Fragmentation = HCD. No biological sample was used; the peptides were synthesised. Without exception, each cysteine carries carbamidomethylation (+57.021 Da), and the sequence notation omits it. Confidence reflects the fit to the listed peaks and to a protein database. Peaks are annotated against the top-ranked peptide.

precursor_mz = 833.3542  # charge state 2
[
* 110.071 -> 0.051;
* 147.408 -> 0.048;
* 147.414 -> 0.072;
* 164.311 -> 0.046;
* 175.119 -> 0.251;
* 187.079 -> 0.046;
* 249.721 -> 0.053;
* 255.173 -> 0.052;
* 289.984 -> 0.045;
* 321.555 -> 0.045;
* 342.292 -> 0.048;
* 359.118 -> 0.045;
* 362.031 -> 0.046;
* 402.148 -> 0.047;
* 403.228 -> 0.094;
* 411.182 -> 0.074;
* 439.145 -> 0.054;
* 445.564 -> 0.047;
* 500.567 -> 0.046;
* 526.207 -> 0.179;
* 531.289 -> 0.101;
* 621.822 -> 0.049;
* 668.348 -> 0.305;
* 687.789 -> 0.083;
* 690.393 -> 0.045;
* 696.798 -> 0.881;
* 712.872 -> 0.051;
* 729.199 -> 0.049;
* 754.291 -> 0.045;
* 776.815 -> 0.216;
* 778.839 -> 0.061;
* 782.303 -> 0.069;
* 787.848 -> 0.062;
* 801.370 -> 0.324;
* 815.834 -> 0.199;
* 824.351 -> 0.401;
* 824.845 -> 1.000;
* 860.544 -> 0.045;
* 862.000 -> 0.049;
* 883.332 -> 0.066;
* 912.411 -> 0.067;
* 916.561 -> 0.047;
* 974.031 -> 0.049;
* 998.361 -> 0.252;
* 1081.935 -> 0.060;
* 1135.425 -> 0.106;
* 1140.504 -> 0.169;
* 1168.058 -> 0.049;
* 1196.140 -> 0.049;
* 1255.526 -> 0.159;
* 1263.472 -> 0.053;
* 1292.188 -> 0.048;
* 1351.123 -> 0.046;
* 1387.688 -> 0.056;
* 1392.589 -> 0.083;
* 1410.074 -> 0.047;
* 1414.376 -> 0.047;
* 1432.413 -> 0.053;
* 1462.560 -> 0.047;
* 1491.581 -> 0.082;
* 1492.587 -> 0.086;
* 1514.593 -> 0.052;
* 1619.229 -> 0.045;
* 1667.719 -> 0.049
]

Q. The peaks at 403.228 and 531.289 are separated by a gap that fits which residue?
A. The match is glutamine (Q): gap 128.061, residue mass 128.059.

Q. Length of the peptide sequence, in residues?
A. Number of residues: 13.

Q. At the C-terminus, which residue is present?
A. R, that is, arginine.

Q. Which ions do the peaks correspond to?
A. 175.119 y1 +R, 403.228 y3 +LD, 531.289 y4 +Q, 668.348 y5 +H, 912.411 y7 +ED, 1140.504 y9 +NN, 1255.526 y10 +D, 1392.589 y11 +H, 696.798 y11++, 776.815 y12++ +C, 411.182 b3 +LCH, 526.207 b4 +D, 754.291 b6 +NN, 883.332 b7 +E, 998.361 b8 +D, 1135.425 b9 +H, 1263.472 b10 +Q, 1491.581 b12 +LD, 687.789 y11-H2O++, 824.351 precursor-H2O++, 824.845 precursor-NH3++, 359.118 internal NED, 110.071 H immonium, 1492.587 b12 isotope

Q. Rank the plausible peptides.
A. LCHDNNEDHQLDR (0.99)

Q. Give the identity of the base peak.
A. m/z: 824.845 | Ion: precursor-NH3++ | Description: the whole peptide after loss of ammonia